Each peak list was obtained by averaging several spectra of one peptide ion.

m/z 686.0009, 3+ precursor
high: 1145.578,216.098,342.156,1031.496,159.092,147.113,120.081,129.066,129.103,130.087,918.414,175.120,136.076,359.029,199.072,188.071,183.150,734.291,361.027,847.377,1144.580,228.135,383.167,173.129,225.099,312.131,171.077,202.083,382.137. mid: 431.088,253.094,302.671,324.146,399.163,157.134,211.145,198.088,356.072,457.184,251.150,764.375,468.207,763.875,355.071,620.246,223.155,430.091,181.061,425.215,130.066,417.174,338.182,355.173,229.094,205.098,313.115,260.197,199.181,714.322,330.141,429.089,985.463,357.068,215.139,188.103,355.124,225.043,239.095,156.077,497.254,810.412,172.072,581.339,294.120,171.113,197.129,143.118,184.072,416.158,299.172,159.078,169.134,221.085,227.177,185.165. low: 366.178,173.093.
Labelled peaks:
Imm-Y 136.076
Imm-W 159.092
a2 188.103
b2-H2O 198.088
b2-NH3 199.072
y1 205.098
b2 216.098
y3++ 229.094
int. ALN 299.172
b3-H2O 312.131
b3-NH3 313.115
y2-H2O 324.146
b3 330.141
int. SHI 338.182
y2 342.156
int. ASSH 383.167
b4-H2O 399.163
int. YDH 416.158
b4 417.174
int. SSHI 425.215
y3 457.184
y4 620.246
y5 734.291
y13++ 763.875
y13++ isotope 764.375
y6 847.377
y7 918.414
y8 1031.496
y9 1144.580
Best hit: TNNSIASSHILALNYDHW
Probability correct: 0.99
Modified residues: none; Elemental formula: C91H134N26O29; Calculated mass: 2054.9810 Da; Protein match: Nucleoside-specific channel-forming protein Tsx (tsx, P0A927); Taxon: Escherichia coli

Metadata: Species of origin: Escherichia coli. The spectra were recorded with HCD fragmentation.